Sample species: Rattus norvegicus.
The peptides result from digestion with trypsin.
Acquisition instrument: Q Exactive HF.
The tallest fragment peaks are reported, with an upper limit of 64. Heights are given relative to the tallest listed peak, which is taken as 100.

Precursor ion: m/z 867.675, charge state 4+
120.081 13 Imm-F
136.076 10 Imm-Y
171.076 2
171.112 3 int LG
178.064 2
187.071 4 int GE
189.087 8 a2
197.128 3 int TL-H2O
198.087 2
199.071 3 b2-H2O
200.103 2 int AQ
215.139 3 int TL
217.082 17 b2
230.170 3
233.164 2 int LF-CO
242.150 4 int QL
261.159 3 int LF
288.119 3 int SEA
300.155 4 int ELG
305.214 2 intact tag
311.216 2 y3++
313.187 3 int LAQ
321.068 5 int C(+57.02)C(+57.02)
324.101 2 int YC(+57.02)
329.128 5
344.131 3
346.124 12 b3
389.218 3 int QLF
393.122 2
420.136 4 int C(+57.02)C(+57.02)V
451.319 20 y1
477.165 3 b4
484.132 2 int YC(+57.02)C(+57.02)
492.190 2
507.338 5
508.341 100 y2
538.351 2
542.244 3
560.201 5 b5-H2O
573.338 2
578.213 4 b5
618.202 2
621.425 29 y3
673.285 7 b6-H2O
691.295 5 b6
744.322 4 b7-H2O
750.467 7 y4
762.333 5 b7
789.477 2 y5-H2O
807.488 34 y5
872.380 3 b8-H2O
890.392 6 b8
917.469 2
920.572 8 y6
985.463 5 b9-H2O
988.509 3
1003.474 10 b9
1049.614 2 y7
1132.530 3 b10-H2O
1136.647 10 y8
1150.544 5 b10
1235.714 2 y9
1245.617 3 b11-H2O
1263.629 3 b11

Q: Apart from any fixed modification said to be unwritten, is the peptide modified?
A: Yes. What should be reported: carbamidomethylation on C18, carbamidomethylation on C19 and a TMTpro tag on K28.

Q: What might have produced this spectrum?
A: SEEMTLAQLFLQSEAAYC(+57.02)C(+57.02)VSELGELGK(+304.21)
Estimated confidence: 0.99
Next best: none in contention

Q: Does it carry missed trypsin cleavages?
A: No.

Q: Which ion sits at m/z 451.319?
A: That peak, m/z 451.319, is y1: the last residue (K), charge 1+.